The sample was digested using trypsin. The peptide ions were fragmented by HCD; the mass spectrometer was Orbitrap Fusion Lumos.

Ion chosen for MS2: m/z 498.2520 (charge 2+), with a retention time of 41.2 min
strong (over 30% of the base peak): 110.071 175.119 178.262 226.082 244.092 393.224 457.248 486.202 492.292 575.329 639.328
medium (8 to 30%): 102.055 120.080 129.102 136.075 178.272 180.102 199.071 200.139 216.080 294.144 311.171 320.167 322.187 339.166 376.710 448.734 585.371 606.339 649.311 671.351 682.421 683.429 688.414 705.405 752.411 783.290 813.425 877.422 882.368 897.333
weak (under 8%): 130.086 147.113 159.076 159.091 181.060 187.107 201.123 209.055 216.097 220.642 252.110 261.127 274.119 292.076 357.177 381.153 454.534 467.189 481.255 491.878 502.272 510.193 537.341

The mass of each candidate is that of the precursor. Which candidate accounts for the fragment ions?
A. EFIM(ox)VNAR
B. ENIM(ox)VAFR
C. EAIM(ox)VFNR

Answer: B

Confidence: 99%
Peak identities: 102.055 -> a1, 120.080 -> imm F, 175.119 -> y1, 216.097 -> a2, 226.082 -> b2-18, 244.092 -> b2, 261.127 -> internal IM(ox), 320.167 -> y5(2+), 322.187 -> y2, 339.166 -> b3-18, 357.177 -> b3, 376.710 -> y6(2+), 393.224 -> y3, 486.202 -> b4-18, 492.292 -> y4, 575.329 -> y5-64, 639.328 -> y5, 688.414 -> y6-64, 752.411 -> y6